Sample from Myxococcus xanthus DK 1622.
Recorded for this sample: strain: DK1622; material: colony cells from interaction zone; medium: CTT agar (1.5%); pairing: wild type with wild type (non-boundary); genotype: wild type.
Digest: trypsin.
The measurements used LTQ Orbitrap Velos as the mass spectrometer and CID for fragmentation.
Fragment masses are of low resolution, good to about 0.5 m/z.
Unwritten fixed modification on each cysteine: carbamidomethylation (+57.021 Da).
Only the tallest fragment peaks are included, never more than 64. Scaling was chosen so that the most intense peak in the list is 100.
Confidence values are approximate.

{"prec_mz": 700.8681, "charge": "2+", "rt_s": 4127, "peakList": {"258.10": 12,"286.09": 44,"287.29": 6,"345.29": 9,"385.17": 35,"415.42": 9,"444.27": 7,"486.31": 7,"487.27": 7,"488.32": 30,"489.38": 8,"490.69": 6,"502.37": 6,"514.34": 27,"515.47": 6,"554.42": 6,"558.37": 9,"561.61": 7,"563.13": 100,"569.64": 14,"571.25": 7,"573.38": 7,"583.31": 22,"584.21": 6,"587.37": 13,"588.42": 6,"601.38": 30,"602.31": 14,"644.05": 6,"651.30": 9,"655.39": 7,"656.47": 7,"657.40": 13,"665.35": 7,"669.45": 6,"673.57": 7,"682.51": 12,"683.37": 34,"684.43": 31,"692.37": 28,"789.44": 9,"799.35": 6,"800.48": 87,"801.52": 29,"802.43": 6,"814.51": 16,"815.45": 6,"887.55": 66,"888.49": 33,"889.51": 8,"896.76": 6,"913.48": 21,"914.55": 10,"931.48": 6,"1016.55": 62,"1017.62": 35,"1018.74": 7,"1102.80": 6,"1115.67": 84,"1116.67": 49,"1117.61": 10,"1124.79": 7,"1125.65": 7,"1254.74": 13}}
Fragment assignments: {"y4": 488.32, "y7": 800.48, "y8": 887.55, "y8++": 444.27, "y9": 1016.55, "y10": 1115.67, "y10++": 558.37, "y11++": 651.30, "b2": 286.09, "b3": 385.17, "b4": 514.34, "b5": 601.38, "b7": 799.35, "b8": 913.48, "b11": 1254.74, "b5-H2O": 583.31, "a2": 258.10, "a4": 486.31, "a5": 573.38, "y4 13C": 489.38, "b4 13C": 515.47, "b5-H2O 13C": 584.21, "y7 13C": 801.52, "y8 13C": 888.49, "b8 13C": 914.55, "y9 13C": 1017.62, "y10 13C": 1116.67}
Top candidate: VWVESPTNPMLK (near certain)
Modifications: none
Precursor mass error: +3.3 ppm
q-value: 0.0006
Protein's organism: Myxococcus xanthus
Precursor neutral mass: 1399.722 Da
Peptide ends: one end was not made by the enzyme
Order not shown by the fragments: P6-T7, P9-L11